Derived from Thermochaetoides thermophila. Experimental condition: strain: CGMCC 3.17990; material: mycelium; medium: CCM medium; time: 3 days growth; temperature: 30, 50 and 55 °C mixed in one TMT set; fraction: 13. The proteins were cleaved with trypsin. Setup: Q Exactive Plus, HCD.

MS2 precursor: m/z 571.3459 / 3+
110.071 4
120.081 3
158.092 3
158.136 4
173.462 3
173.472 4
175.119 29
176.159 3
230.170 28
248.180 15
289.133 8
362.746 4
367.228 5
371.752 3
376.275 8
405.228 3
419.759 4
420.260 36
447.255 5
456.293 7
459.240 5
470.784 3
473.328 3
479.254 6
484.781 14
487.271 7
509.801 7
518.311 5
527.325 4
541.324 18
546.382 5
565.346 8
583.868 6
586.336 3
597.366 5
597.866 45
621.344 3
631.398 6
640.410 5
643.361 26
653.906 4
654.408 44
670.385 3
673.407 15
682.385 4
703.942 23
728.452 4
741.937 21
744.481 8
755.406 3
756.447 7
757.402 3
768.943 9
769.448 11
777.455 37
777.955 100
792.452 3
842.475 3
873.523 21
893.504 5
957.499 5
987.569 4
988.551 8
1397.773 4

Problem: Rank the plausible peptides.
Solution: [+229.1629]-HK[+229.1629]DELLIVMR
Confidence: 99%

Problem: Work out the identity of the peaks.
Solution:
| m/z | ion |
|---|---|
| 110.071 | imm. H |
| 158.092 | y1-17 |
| 175.119 | y1 |
| 230.170 | cleaved tag |
| 289.133 | y2-17 |
| 362.746 | b2^2 |
| 367.228 | b1 |
| 405.228 | y3 |
| 420.260 | b3^2 |
| 484.781 | b4^2 |
| 518.311 | y4 |
| 541.324 | b5^2 |
| 565.346 | precursor-18^3 |
| 597.866 | b6^2 |
| 631.398 | y5 |
| 654.408 | b7^2 |
| 673.407 | y9^2 |
| 703.942 | b8^2 |
| 744.481 | y6 |
| 873.523 | y7 |
| 988.551 | y8 |

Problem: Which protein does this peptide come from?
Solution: Phospho-2-dehydro-3-deoxyheptonate aldolase (CTHT_0059500, G0SES1, Chaetomium thermophilum), residues 97 to 106.

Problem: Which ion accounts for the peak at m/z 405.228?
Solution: The ion at m/z 405.228 is y3, corresponding to the last 3 residues (VMR), charge 1+.